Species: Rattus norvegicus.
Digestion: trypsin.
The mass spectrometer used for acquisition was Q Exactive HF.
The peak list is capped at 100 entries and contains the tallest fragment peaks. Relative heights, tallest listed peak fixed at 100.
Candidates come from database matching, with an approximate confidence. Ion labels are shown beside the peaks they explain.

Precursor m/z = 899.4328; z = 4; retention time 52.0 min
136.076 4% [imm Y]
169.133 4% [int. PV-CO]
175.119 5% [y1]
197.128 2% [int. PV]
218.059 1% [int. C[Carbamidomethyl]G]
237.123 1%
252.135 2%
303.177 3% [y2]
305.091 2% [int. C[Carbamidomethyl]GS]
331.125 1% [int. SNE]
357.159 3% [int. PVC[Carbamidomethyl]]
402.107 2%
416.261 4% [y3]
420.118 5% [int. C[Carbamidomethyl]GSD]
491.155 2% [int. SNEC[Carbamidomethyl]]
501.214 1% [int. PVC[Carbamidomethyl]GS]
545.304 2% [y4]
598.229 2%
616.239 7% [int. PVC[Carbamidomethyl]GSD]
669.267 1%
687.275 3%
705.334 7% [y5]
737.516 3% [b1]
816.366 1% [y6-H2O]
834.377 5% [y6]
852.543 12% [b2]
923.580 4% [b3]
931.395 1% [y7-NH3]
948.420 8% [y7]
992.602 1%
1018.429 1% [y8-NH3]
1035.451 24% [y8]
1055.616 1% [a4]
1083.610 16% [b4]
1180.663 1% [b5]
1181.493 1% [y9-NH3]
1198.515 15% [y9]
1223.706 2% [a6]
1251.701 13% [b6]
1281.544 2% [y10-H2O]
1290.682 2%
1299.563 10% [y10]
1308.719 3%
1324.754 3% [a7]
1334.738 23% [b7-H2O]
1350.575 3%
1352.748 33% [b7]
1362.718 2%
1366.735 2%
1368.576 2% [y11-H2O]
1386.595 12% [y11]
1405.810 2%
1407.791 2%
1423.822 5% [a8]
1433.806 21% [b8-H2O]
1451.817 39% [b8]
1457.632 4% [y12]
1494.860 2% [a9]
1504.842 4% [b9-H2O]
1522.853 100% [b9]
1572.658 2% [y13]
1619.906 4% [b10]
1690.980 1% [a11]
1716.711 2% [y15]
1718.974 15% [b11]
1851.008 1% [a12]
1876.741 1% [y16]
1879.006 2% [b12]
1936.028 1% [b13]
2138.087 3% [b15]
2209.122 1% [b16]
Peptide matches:
- [TMTpro]-K[TMTpro]N[Deamidated]AC[Carbamidomethyl]PATVAPVC[Carbamidomethyl]GSDASTYSNEC[Carbamidomethyl]ELQR (prob. 0.99)
Mods: a TMTpro tag on the N-terminus, a TMTpro tag on K1, deamidation on N2, carbamidomethylation on C4, carbamidomethylation on C12 and carbamidomethylation on C23
Formula: C136[13C]14H242N38[15N]4O53S3
Calculated mass: 3593.7046 Da
Protein: Agrin (Agrn, P25304)
Protein positions: 94-120
Observed mass: 3593.702 Da